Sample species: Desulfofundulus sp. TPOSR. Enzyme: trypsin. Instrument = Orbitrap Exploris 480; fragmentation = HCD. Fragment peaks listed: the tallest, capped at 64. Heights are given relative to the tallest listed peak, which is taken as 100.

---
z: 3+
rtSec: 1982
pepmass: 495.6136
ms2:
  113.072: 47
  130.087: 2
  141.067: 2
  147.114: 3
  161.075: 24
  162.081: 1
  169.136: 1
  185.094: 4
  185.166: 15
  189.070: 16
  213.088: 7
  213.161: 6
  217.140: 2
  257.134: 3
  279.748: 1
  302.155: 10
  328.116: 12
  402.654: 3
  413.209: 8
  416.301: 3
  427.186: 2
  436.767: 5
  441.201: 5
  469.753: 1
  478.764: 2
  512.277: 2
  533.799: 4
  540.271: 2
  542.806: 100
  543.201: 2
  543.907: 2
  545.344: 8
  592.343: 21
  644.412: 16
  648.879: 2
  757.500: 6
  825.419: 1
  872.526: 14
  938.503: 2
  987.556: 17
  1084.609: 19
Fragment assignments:
  130.087 y1-NH3
  147.114 y1
  161.075 a2
  162.081 a2+i
  185.094 int. PD-CO
  185.166 int. IV-CO
  189.070 b2
  213.088 int. PD
  213.161 int. IV
  302.155 b3
  328.116 int. PDD
  416.301 y3
  427.186 int. VPDD
  436.767 y7(2+)
  441.201 int. PDDI
  533.799 y9-H2O(2+)
  540.271 int. PDDIV
  542.806 y9(2+)
  545.344 y4
  592.343 y10(2+)
  644.412 y5
  648.879 y11(2+)
  757.500 y6
  872.526 y7
  987.556 y8
  1084.609 y9
Potential peptides:
1. GMIVPDDIVERLK [99%]
Chemical formula: C65H113N17O20S
Matched intensity: 80%
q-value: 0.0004
Observed mass: 1483.819 Da
Order not fixed by the main ion series: G1-M2, R11-L12